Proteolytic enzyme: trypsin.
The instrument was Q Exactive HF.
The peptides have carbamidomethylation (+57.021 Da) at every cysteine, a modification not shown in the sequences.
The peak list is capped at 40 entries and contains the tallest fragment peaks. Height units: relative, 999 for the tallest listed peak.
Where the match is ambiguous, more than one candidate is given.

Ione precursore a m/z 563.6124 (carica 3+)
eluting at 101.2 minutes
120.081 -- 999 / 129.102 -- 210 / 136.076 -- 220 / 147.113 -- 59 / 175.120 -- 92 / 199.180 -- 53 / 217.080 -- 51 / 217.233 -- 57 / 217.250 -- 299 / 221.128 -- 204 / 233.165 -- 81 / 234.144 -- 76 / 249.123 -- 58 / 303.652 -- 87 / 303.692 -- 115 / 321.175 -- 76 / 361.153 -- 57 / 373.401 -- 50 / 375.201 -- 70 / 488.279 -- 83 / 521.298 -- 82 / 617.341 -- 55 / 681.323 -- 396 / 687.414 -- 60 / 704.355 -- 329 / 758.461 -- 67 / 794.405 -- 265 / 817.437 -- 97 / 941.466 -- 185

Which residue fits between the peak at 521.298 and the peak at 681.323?
The gap comes to 160.025. The residue that fits is cysteine (C) with carbamidomethylation, residue mass 160.031.

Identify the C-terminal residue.
K = lysine.

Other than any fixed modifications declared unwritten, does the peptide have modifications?
No, there is none to report.

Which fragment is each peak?
* 147.113 = y1 +K
* 234.144 = y2 +S
* 321.175 = y3 +S
* 521.298 = y5 +SL
* 681.323 = y6 +C
* 794.405 = y7 +I
* 941.466 = y8 +F
* 249.123 = b2 +TF
* 129.102 = y1-H2O
* 221.128 = a2
* 361.153 = int(ICS)
* 120.081 = Imm-F

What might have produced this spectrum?
TFAADELFICSLSSK
Reliability: confident
Looks chimeric with: KFLVAQALLSELAER, charge 3, m/z 563.33; its peaks: y1 175.120, y3 375.201, y4 488.279, b6 687.414, y6 704.355, y7 817.437